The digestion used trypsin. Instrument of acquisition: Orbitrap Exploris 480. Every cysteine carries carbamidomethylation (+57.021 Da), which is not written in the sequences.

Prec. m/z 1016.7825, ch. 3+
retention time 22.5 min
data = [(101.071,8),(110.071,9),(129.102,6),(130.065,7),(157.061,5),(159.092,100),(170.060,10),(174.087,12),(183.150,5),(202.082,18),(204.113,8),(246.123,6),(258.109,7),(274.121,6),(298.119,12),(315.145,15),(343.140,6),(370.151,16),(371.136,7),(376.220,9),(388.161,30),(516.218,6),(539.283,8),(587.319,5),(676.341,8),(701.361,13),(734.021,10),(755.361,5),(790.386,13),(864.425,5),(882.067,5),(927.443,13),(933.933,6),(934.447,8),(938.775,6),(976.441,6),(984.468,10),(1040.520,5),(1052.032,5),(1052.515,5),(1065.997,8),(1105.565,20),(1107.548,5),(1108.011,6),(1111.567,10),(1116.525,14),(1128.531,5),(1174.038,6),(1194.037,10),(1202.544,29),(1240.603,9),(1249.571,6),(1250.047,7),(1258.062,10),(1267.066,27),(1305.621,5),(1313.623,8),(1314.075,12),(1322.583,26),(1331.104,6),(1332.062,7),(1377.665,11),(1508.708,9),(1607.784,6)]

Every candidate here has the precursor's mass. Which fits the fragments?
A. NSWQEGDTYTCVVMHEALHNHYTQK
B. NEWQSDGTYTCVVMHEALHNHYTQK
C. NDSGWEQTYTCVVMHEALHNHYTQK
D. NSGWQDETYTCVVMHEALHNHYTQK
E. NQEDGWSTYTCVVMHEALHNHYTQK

Option A. A count of matched b and y ions gives 22 for A, 16 for B, 15 for C, 16 for D and 15 for E.

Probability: 99%
Ion assignments:
imm Q: 101.071
imm H: 110.071
y1-H2O: 129.102
imm W: 159.092
a2: 174.087
b2: 202.082
int. SW-CO: 246.123
int. QE: 258.109
int. SW: 274.121
int. WQ: 315.145
b3-H2O: 370.151
b3-NH3: 371.136
y3: 376.220
b3: 388.161
b4: 516.218
y4: 539.283
y5: 676.341
y6: 790.386
y7: 927.443
y15++: 933.933
y16++: 984.468
y8: 1040.520
y17++: 1065.997
y18-NH3++: 1108.011
y9: 1111.567
y18++: 1116.525
y19++: 1174.038
y20-NH3++: 1194.037
y20++: 1202.544
y10: 1240.603
y21-H2O++: 1258.062
y21++: 1267.066
y22-NH3++: 1322.583
y22++: 1331.104
y11: 1377.665
y12: 1508.708
y13: 1607.784